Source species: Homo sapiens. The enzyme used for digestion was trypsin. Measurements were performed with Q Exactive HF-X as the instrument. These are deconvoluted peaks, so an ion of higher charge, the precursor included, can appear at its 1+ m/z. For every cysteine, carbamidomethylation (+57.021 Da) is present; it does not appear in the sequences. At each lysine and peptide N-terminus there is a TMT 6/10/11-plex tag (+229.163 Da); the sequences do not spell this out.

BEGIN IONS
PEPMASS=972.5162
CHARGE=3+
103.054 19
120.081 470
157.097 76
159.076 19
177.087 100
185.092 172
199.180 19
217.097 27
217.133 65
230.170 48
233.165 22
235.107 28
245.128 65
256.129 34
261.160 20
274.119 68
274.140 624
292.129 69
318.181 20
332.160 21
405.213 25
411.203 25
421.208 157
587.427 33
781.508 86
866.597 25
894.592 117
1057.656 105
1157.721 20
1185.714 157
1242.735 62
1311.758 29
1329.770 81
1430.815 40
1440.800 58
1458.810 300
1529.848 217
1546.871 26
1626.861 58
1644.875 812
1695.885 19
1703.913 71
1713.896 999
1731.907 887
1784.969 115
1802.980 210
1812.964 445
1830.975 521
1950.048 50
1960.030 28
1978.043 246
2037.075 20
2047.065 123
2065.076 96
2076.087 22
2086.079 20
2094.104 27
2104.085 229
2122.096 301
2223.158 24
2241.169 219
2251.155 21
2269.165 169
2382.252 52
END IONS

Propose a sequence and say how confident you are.
KGHIYQGSEADSVFSGFLIFPSA
Chance of being right: 0.99
Competing matches: n/a

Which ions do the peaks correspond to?
120.081 imm. F; 157.097 int PS-CO; 159.076 y2-H2O; 177.087 y2; 185.092 int PS; 217.097 int FS-H2O; 217.133 int FP-CO; 230.170 intact tag; 233.165 int FL-CO; 235.107 int FS; 245.128 int FP; 256.129 y3-H2O; 261.160 int FL; 274.140 y3; 292.129 int YQ; 318.181 int GFL; 332.160 int FPS; 405.213 int IYQ; 421.208 y4; 587.427 b1; 781.508 b3; 866.597 a4; 894.592 b4; 1057.656 b5; 1157.721 a6; 1185.714 b6; 1242.735 b7; 1311.758 b8-H2O; 1329.770 b8; 1430.815 a9; 1440.800 b9-H2O; 1458.810 b9; 1529.848 b10; 1626.861 b11-H2O; 1644.875 b11; 1703.913 a12; 1713.896 b12-H2O; 1731.907 b12; 1802.980 a13; 1812.964 b13-H2O; 1830.975 b13; 1950.048 a14; 1960.030 b14-H2O; 1978.043 b14; 2037.075 a15; 2047.065 b15-H2O; 2065.076 b15; 2094.104 a16; 2104.085 b16-H2O; 2122.096 b16; 2241.169 a17; 2251.155 b17-H2O; 2269.165 b17; 2382.252 b18

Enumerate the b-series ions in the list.
b1, b3, b4, b5, b6, b7, b8, b9, b10, b11, b12, b13, b14, b15, b16, b17 and b18.

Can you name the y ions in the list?
y2, y3 and y4.